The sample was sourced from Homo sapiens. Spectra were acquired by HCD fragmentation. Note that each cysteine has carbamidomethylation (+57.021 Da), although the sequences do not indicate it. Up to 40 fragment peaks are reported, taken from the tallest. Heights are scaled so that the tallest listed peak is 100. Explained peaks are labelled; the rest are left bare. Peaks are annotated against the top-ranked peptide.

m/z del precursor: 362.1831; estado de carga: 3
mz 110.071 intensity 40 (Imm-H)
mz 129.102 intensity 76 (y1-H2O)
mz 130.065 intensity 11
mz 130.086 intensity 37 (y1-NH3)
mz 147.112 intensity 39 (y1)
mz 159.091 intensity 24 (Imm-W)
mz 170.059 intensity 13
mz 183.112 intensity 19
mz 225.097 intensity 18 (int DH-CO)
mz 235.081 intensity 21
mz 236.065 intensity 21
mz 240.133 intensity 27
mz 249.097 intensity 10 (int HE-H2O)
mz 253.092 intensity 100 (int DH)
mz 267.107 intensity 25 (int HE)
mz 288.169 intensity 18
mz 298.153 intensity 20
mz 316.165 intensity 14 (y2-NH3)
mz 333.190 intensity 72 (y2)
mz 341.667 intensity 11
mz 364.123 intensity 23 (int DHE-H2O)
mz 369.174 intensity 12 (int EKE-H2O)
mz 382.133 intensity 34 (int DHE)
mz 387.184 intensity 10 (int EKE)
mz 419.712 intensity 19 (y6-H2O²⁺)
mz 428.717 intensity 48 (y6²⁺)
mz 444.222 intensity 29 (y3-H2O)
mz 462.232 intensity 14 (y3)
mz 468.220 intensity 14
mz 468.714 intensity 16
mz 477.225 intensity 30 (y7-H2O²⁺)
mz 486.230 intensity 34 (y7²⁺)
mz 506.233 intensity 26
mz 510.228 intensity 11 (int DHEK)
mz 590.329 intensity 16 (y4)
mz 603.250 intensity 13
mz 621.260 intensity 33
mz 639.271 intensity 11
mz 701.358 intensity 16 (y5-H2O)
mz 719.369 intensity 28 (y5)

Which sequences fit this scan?
LDHEKEWK
Probability: 99%